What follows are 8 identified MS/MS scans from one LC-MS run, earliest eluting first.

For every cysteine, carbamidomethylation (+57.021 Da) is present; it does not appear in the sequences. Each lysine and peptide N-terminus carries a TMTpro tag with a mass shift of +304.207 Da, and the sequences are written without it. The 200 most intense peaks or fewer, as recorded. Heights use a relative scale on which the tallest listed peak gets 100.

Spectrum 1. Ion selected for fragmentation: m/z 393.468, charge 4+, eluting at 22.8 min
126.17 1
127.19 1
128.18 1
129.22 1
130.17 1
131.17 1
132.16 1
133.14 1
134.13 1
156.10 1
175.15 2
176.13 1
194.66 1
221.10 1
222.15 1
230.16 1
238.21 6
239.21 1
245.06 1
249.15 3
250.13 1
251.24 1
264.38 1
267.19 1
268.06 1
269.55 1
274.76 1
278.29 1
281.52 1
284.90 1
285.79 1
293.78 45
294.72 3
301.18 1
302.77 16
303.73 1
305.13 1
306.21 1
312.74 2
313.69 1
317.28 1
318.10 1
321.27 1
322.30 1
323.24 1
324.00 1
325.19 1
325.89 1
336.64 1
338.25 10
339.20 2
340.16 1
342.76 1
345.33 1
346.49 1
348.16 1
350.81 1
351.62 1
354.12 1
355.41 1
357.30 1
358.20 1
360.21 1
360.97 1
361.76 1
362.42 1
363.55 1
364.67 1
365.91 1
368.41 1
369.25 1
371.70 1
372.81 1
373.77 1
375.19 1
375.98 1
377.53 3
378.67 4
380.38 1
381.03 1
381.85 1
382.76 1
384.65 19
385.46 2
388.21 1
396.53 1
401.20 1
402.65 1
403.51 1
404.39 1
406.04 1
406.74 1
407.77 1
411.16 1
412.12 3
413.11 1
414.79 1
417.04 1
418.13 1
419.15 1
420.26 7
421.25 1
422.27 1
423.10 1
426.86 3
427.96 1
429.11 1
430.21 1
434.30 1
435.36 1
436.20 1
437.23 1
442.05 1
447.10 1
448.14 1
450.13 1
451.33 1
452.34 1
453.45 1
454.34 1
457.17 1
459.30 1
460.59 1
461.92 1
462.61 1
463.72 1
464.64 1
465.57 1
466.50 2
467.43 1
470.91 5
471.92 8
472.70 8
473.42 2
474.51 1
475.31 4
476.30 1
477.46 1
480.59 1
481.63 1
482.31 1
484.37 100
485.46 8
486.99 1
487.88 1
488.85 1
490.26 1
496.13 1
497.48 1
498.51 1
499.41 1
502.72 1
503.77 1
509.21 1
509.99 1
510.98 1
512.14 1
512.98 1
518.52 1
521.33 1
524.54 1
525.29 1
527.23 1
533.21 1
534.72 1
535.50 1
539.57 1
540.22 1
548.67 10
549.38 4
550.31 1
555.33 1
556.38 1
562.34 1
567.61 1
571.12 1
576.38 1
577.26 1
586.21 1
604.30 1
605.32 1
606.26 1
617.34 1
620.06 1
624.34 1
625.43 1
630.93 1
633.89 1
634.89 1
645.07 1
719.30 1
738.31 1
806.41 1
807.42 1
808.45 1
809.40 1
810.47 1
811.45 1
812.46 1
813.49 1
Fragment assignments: 175.15 -> y1, 338.25 -> y2, 475.31 -> y3, 238.21 -> y3(2+), 302.77 -> y4(2+), 384.65 -> y6(3+), 420.26 -> b1, 426.86 -> b2(2+), 484.37 -> b3(2+), 548.67 -> b4(2+), 412.12 -> b5(3+), 293.78 -> y4-18(2+), 421.25 -> b1 13C, 476.30 -> y3 13C
Top candidate: DKDEHYR
Confidence: confident, 99%
Not ruled out: -
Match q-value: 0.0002
Source protein: Uncharacterized protein C6orf136 (C6orf136, Q5SQH8)
Location: 249-255
Species: Homo sapiens

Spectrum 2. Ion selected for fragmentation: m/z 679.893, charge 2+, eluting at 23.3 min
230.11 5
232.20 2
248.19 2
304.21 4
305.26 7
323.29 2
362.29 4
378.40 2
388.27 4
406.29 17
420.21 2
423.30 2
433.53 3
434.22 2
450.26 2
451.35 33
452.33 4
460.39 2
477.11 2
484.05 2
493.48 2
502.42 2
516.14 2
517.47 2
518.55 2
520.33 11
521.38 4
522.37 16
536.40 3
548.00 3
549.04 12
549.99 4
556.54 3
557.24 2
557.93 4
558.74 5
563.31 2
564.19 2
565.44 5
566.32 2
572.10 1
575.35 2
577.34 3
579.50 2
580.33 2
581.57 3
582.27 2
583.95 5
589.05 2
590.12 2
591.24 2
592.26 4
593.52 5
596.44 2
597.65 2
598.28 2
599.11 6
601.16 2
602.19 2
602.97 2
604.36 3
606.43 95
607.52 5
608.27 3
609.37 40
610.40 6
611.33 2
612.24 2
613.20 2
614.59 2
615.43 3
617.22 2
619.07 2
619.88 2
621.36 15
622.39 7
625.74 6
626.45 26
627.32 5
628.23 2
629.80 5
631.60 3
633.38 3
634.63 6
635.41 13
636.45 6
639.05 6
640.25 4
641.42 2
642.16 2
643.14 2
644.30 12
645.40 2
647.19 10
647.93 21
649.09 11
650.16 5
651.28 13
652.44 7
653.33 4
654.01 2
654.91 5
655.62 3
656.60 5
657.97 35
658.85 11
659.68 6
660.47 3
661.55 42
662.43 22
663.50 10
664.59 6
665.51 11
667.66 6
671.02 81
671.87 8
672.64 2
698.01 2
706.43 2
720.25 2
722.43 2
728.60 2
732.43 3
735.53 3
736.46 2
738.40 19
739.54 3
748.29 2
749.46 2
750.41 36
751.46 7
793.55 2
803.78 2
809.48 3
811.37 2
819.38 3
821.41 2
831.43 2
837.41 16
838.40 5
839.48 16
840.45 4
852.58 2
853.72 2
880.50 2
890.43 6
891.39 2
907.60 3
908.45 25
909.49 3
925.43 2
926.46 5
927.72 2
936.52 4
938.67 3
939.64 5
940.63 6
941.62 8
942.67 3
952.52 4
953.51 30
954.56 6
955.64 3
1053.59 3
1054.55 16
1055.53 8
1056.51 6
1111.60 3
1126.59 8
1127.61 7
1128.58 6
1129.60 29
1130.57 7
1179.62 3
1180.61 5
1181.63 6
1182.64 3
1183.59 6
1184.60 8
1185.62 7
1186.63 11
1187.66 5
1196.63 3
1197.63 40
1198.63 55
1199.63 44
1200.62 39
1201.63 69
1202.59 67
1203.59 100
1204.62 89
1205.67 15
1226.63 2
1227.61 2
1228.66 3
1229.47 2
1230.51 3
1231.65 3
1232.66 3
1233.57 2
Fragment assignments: 451.35 -> y1, 522.37 -> y2, 609.37 -> y3, 738.40 -> y4, 839.48 -> y5, 953.51 -> y6, 406.29 -> b1, 520.33 -> b2, 621.36 -> b3, 750.41 -> b4, 837.41 -> b5, 908.45 -> b6, 936.52 -> y6-17, 604.36 -> b3-17, 819.38 -> b5-18, 890.43 -> b6-18, 671.02 -> p-18(2+), 452.33 -> y1 13C, 521.38 -> b2 13C, 610.40 -> y3 13C, 622.39 -> b3 13C, 739.54 -> y4 13C, 751.46 -> b4 13C, 838.40 -> b5 13C, 840.45 -> y5 13C, 909.49 -> b6 13C, 954.56 -> y6 13C
Top candidate: TNTESAK
Confidence: confident, 99%
Not ruled out: -
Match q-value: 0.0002
Source protein: Rabenosyn-5 (RBSN, Q9H1K0)
Location: 137-143
Species: Homo sapiens

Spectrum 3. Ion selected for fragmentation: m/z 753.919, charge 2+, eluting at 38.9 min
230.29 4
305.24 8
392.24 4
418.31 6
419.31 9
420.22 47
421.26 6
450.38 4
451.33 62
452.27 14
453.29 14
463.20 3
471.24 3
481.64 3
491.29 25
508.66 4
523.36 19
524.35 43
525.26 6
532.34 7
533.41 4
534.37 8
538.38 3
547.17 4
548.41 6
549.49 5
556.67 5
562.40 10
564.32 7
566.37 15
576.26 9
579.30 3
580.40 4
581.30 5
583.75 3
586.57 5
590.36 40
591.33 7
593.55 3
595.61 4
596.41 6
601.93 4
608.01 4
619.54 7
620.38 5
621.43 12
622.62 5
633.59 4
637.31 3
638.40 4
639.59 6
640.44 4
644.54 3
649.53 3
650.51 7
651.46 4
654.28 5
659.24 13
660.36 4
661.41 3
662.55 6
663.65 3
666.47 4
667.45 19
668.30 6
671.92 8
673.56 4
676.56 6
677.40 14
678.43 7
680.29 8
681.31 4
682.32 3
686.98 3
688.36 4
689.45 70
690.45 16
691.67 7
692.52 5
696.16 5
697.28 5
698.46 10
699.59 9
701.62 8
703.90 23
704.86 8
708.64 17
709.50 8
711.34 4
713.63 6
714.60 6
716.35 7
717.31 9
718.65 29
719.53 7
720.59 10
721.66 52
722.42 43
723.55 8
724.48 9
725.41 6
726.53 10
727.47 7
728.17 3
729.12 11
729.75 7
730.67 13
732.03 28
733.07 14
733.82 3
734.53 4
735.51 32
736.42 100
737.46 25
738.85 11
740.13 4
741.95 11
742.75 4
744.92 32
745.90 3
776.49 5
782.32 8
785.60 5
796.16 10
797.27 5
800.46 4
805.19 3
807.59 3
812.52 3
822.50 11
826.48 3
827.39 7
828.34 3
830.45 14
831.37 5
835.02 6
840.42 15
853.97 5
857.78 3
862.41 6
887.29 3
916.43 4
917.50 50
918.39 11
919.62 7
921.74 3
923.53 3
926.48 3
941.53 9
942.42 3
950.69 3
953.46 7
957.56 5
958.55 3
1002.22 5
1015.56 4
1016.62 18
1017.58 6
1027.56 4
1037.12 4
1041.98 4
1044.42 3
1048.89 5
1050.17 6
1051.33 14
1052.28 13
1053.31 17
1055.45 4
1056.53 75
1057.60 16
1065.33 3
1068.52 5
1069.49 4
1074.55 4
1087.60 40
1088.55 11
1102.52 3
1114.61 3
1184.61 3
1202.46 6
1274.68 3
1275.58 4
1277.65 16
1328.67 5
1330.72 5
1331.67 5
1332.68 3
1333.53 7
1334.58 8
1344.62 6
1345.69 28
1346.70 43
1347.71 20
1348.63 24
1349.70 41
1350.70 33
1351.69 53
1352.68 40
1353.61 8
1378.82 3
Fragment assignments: 451.33 -> y1, 566.37 -> y2, 667.45 -> y3, 830.45 -> y4, 917.50 -> y5, 1016.62 -> y6, 1087.60 -> y7, 420.22 -> b1, 491.29 -> b2, 590.36 -> b3, 677.40 -> b4, 840.42 -> b5, 941.53 -> b6, 1056.53 -> b7, 822.50 -> b5-18, 923.53 -> b6-18, 392.24 -> a1, 562.40 -> a3, 744.92 -> p-18(2+), 421.26 -> b1 13C, 452.27 -> y1 13C, 591.33 -> b3 13C, 668.30 -> y3 13C, 678.43 -> b4 13C, 831.37 -> y4 13C, 918.39 -> y5 13C, 942.42 -> b6 13C, 1017.58 -> y6 13C, 1057.60 -> b7 13C, 1088.55 -> y7 13C
Top candidate: DAVSYTDK
Confidence: confident, 99%
Not ruled out: -
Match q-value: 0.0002
Source protein: Intermembrane lipid transfer protein VPS13D (VPS13D, Q5THJ4)
Location: 348-355
Species: Homo sapiens

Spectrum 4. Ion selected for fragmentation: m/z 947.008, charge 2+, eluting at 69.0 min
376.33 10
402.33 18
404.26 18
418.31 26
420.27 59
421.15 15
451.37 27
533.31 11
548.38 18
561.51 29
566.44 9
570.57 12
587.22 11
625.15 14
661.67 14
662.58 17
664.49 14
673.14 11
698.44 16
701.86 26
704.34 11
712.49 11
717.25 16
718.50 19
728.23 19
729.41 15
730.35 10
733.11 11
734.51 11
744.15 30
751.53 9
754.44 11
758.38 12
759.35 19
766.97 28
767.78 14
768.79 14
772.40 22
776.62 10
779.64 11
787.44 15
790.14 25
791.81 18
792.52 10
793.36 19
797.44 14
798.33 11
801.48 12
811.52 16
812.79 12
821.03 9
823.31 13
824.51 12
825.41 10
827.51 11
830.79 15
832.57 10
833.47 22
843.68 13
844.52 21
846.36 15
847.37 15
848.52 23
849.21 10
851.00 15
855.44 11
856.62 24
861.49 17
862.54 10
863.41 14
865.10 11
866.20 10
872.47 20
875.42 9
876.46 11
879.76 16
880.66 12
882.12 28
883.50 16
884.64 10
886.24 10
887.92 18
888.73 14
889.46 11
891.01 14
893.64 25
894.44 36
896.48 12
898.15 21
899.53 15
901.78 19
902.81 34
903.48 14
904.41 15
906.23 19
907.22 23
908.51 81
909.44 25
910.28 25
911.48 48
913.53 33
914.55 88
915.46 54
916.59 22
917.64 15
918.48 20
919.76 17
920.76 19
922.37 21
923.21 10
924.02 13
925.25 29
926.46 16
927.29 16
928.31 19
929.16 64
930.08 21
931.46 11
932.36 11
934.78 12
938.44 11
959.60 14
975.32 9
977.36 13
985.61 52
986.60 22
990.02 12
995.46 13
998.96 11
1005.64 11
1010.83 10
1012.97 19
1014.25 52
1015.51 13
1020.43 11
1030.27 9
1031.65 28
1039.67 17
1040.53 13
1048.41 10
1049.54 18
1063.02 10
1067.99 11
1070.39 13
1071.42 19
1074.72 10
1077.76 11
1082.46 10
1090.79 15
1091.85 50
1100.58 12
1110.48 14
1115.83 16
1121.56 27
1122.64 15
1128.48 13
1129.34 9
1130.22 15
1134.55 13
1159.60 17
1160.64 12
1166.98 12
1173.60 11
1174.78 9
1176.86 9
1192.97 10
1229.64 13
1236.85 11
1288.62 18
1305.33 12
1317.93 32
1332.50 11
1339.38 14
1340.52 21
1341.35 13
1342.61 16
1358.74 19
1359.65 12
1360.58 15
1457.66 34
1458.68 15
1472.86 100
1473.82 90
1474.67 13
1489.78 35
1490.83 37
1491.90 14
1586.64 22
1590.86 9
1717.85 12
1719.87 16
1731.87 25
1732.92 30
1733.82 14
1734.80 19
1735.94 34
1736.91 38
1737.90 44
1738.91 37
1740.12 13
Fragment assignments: 872.47 -> y7, 985.61 -> y8, 1100.58 -> y9, 1229.64 -> y10, 1358.74 -> y11, 1489.78 -> y12, 404.26 -> b1, 664.49 -> b3, 793.36 -> b4, 908.51 -> b5, 1590.86 -> b11, 376.33 -> a1, 909.44 -> b5 13C, 986.60 -> y8 13C, 1359.65 -> y11 13C, 1490.83 -> y12 13C
Top candidate: VMEEDLQSQLLQR
Confidence: probable, 90%
Not ruled out: -
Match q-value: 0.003
Source protein: 8-oxo-dGDP phosphatase NUDT18 (NUDT18, Q6ZVK8)
Location: 300-312
Species: Homo sapiens

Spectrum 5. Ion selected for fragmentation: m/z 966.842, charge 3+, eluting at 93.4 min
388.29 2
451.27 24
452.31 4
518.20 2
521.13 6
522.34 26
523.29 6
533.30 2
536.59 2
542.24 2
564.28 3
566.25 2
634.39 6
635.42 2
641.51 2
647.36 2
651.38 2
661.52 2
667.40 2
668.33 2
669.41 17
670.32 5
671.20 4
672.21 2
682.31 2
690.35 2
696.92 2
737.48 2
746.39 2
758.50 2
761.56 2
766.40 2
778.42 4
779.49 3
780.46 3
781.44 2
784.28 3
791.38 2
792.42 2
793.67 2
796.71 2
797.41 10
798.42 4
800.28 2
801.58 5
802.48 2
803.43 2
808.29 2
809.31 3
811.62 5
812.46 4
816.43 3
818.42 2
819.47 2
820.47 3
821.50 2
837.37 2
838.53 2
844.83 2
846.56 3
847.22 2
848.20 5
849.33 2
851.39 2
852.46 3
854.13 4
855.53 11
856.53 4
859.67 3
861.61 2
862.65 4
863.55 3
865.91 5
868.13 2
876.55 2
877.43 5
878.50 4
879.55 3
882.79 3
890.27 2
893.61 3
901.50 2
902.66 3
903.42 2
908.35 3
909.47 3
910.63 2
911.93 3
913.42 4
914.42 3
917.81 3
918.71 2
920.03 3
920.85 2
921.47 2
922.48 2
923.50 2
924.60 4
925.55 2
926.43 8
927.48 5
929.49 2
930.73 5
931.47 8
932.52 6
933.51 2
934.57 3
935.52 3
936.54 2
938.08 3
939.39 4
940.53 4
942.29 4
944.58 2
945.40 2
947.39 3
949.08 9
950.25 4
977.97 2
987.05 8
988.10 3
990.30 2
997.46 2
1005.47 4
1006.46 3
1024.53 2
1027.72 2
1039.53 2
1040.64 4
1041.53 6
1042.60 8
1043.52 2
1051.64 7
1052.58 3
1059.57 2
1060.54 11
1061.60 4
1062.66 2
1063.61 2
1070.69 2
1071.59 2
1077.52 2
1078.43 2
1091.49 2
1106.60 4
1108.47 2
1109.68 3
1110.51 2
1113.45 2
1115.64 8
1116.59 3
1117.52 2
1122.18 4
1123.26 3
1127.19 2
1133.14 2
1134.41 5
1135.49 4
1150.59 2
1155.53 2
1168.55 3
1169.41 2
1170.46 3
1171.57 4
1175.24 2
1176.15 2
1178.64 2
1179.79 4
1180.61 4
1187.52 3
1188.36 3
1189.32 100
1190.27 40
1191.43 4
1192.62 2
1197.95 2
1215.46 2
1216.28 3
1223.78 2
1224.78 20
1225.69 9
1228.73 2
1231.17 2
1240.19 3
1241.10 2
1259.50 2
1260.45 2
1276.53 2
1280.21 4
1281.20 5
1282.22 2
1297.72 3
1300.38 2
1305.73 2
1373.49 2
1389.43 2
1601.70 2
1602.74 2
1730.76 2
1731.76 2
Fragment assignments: 451.27 -> y1, 522.34 -> y2, 669.41 -> y3, 797.41 -> y4, 926.43 -> y5, 1168.55 -> y7, 1297.72 -> y8, 855.53 -> y12(2+), 533.30 -> b2, 634.39 -> b3, 818.42 -> b5, 931.47 -> b6, 1060.54 -> b7, 1601.70 -> b12, 1730.76 -> b13, 1115.64 -> b17(2+), 1189.32 -> b18(2+), 1224.78 -> b19(2+), 1150.59 -> y7-18, 1171.57 -> b8-18, 1042.60 -> b16-18(2+) or b7-18, 452.31 -> y1 13C, 523.29 -> y2 13C, 635.42 -> b3 13C, 670.32 -> y3 13C, 798.42 -> y4 13C, 927.48 -> y5 13C, 932.52 -> b6 13C, 1061.60 -> b7 13C, 1169.41 -> y7 13C, 1602.74 -> b12 13C, 1731.76 -> b13 13C
Top candidate: IDTPSLEEPSDLEELEQFAK
Confidence: confident, 99%
Not ruled out: -
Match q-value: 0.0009
Source protein: POU domain, class 2, transcription factor 1 (POU2F1, P14859)
Location: 274-293
Species: Homo sapiens

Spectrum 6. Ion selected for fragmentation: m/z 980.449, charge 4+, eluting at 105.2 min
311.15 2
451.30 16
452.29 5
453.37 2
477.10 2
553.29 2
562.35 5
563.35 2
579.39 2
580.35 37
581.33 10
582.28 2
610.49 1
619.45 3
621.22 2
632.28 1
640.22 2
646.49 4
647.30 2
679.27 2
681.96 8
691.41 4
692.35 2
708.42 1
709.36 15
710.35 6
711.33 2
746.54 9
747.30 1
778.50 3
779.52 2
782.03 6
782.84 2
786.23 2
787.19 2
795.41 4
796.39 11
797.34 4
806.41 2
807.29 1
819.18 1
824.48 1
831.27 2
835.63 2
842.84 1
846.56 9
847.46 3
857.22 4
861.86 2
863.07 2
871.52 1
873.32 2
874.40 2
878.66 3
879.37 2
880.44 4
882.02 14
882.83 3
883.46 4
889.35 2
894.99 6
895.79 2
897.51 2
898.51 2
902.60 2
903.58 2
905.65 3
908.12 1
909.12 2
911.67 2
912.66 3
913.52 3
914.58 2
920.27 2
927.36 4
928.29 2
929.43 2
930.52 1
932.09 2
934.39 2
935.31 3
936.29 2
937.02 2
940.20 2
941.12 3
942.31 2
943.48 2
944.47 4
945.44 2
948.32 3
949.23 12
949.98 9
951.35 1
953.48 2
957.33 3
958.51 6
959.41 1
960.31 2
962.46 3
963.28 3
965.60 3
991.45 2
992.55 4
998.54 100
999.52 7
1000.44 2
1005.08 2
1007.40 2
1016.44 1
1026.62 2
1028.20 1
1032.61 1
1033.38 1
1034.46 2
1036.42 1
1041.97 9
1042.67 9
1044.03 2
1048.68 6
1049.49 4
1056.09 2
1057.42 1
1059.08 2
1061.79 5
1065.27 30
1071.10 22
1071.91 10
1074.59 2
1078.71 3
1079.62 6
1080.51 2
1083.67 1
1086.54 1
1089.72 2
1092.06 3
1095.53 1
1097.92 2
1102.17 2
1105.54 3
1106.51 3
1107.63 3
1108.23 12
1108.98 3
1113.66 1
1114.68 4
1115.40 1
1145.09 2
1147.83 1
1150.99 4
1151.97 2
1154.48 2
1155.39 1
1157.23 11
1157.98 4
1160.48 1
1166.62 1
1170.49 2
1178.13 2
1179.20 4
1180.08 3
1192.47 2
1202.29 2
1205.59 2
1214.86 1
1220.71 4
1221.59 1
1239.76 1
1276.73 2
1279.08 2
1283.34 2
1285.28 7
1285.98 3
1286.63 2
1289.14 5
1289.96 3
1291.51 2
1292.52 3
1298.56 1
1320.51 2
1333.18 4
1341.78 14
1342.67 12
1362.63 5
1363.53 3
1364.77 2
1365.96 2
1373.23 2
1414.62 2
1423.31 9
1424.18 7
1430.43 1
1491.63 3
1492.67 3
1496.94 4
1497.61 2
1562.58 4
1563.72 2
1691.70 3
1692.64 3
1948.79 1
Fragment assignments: 451.30 -> y1, 580.35 -> y2, 709.36 -> y3, 796.39 -> y4, 927.36 -> y5, 1114.68 -> y15(2+), 1179.20 -> y16(2+), 795.41 -> b4, 958.51 -> b5, 1105.54 -> b6, 1291.51 -> b8, 1362.63 -> b9, 1491.63 -> b10, 746.54 -> b10(2+), 1691.70 -> b12, 846.56 -> b12(2+), 882.02 -> b13(2+), 1092.06 -> b16(2+), 1341.78 -> b20(2+), 1423.31 -> b21(2+), 562.35 -> y2-18, 691.41 -> y3-18, 452.29 -> y1 13C, 563.35 -> y2-18 13C, 581.33 -> y2 13C, 692.35 -> y3-18 13C, 710.35 -> y3 13C, 797.34 -> y4 13C, 928.29 -> y5 13C, 959.41 -> b5 13C, 1363.53 -> b9 13C, 1492.67 -> b10 13C, 1692.64 -> b12 13C
Top candidate: AQQYYFDAAEAEAWM(+15.99)SEQELYM(+15.99)MSEEK
Confidence: probable, 95%
Not ruled out: AQQYYFDAAEAEAWM(+15.99)SEQELYMM(+15.99)SEEK - unlikely, 5%
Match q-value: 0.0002
Source protein: Spectrin beta chain, non-erythrocytic 1 (SPTBN1, Q01082)
Location: 1594-1620
Species: Homo sapiens

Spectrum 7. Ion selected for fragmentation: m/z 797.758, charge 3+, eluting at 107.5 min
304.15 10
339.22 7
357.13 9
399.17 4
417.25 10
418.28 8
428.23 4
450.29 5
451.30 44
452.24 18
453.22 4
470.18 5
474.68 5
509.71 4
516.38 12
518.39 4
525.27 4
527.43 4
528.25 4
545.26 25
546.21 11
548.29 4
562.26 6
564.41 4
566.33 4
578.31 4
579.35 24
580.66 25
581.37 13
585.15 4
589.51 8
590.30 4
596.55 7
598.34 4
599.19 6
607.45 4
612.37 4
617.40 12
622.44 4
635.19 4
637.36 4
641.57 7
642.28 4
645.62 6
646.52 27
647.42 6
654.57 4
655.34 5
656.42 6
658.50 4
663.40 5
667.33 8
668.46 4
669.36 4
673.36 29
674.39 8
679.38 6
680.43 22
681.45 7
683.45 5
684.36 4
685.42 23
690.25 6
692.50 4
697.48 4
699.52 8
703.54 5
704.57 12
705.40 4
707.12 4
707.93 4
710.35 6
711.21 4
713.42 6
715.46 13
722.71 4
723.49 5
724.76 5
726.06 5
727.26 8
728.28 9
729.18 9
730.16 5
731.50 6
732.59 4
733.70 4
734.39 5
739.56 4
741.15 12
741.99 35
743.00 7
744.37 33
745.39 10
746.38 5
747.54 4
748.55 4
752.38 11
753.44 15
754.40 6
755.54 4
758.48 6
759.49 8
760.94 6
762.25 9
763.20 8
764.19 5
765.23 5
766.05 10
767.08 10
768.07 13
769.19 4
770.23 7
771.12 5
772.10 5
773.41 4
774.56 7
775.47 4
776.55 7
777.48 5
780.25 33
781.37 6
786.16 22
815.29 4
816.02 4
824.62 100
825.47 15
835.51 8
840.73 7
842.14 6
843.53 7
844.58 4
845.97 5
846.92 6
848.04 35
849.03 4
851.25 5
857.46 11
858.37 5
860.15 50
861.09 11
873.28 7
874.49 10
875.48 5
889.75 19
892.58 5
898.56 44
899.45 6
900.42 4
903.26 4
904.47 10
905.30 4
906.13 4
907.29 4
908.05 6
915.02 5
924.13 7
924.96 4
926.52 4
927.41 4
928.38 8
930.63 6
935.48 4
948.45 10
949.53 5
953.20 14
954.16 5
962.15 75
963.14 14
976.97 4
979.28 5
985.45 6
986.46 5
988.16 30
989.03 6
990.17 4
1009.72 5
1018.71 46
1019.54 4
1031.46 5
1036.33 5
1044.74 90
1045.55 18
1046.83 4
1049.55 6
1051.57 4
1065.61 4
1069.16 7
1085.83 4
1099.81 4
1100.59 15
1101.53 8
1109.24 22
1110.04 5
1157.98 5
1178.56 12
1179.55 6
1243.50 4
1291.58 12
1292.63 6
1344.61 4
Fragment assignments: 304.15 -> y2, 417.25 -> y3, 545.26 -> y4, 673.36 -> y5, 744.37 -> y6, 857.46 -> y7, 985.45 -> y8, 1100.59 -> y9, 578.31 -> b2, 835.51 -> b4, 948.45 -> b5, 1049.55 -> b6, 1178.56 -> b7, 1291.58 -> b8, 646.52 -> b8(2+), 768.07 -> b10(2+), 824.62 -> b11(2+), 860.15 -> b12(2+), 988.16 -> b14(2+), 1044.74 -> b15(2+), 1109.24 -> b16(2+), 898.56 -> y15-18(2+), 546.21 -> y4 13C, 674.39 -> y5 13C, 745.39 -> y6 13C, 858.37 -> y7 13C, 949.53 -> b5 13C, 1101.53 -> y9 13C, 1179.55 -> b7 13C, 1292.63 -> b8 13C
Top candidate: LCQELTEIDQLAQQLER
Confidence: probable, 90%
Not ruled out: -
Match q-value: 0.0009
Source protein: Centrosomal protein of 135 kDa (CEP135, Q66GS9)
Location: 315-331
Species: Homo sapiens

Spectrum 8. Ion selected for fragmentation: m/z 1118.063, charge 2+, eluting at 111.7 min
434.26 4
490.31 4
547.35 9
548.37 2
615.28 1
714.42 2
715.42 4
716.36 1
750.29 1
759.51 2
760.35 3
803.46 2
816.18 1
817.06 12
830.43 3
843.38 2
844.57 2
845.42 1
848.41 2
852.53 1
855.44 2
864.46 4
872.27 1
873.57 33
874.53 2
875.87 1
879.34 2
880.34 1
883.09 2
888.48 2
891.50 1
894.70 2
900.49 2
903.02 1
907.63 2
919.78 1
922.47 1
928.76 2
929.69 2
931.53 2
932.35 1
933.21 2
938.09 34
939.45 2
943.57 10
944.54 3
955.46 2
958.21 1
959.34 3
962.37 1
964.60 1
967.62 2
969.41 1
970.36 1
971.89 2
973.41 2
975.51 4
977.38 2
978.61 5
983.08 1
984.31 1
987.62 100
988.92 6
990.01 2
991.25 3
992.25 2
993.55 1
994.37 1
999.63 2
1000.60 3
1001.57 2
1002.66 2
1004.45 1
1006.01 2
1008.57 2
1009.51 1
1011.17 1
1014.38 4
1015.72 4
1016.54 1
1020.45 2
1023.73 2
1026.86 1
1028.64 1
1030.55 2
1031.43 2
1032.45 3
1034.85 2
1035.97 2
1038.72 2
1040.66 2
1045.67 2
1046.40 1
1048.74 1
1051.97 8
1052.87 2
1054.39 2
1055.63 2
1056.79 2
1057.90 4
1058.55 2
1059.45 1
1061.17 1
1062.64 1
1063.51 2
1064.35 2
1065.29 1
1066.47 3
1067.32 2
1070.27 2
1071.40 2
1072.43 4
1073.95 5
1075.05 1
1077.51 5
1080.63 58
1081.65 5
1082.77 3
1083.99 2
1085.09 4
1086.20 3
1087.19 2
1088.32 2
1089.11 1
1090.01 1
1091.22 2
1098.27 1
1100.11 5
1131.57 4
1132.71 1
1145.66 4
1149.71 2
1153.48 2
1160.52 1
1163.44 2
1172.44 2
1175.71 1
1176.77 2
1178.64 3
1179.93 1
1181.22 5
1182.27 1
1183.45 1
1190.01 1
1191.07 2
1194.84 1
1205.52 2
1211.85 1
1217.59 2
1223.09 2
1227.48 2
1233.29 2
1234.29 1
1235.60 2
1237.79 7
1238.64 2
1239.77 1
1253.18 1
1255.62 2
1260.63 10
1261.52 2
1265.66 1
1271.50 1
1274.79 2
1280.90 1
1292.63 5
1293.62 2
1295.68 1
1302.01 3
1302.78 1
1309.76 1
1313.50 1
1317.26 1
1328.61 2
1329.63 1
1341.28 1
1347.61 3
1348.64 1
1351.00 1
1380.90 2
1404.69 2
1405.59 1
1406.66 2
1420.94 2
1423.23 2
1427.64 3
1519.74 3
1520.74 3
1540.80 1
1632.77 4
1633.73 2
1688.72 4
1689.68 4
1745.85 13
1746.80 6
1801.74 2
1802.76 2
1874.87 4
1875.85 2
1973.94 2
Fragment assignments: 490.31 -> y4, 975.51 -> y9, 1292.63 -> y12, 1688.72 -> y16, 434.26 -> b1, 547.35 -> b2, 715.42 -> b4, 830.43 -> b5, 943.57 -> b6, 1000.60 -> b7, 1131.57 -> b8, 1260.63 -> b9, 1347.61 -> b10, 1519.74 -> b12, 1632.77 -> b13, 1745.85 -> b14, 1874.87 -> b15, 548.37 -> b2 13C, 944.54 -> b6 13C, 1001.57 -> b7 13C, 1132.71 -> b8 13C, 1261.52 -> b9 13C, 1293.62 -> y12 13C, 1348.64 -> b10 13C, 1633.73 -> b13 13C, 1689.68 -> y16 13C, 1746.80 -> b14 13C, 1875.85 -> b15 13C
Top candidate: ELPADLGMESGDLIEVWG
Confidence: probable, 90%
Not ruled out: -
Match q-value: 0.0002
Source protein: NFATC2-interacting protein (NFATC2IP, Q8NCF5)
Location: 402-419
Species: Homo sapiens

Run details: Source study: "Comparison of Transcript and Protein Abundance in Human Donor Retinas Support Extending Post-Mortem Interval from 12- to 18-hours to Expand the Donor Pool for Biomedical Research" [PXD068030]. The sample analysed here came from Homo sapiens. Recorded for this sample: material: retina (macular punch inferior to fovea); mixed in multiplex: post-mortem interval 12 h and 18 h, 7 donors; fraction: high pH fraction 21% acetonitrile. The enzyme used for digestion was trypsin. The measurements used Orbitrap Eclipse as the mass spectrometer and CID for fragmentation. Expect fragment mass errors of up to 0.5 m/z.